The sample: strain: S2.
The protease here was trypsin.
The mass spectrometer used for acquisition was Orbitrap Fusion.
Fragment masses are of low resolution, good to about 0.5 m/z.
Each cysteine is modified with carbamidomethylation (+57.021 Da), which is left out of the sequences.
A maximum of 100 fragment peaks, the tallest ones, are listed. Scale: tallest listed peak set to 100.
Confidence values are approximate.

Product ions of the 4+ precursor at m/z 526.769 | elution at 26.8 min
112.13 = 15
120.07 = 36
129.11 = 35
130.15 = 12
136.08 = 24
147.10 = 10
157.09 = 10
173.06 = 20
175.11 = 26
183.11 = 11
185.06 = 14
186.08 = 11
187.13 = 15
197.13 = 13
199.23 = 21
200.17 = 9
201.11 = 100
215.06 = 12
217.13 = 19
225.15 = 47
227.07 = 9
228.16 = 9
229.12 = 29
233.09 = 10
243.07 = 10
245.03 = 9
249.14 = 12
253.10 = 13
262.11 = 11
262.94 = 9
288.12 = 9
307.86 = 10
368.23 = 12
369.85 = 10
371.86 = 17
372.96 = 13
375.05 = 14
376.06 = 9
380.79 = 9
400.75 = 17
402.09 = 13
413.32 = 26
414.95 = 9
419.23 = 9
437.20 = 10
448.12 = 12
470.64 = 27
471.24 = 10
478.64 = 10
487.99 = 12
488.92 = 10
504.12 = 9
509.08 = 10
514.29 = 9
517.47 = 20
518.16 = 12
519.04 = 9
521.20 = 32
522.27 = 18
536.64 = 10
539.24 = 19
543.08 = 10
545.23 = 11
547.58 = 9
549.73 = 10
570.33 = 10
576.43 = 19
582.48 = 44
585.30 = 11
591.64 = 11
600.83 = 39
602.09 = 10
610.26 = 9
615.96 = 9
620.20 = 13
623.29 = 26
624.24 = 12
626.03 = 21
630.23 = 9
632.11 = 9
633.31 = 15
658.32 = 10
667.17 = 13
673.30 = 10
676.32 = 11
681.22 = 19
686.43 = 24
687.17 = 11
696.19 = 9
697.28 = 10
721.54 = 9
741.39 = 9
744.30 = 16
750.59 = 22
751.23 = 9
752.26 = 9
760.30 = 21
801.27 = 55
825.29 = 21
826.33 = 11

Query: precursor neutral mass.
2103.047 Da, calculated as (m/z − 1.00728) × 4.

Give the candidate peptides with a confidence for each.
DIMPFKGDPETLHTFISR, very high, 99%

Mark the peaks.
201.11 -> a2, 582.48 -> y15^3, 600.83 -> y10^2, 120.07 -> immonium F, 229.12 -> b2, 623.29 -> y5, 175.11 -> y1, 760.30 -> y6, 624.24 -> y5+i, 262.11 -> y2, 741.39 -> b13^2

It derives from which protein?
Retrovirus-related Gag polyprotein from transposon 297 (gag, P20828, Drosophila melanogaster), residues 22 to 39.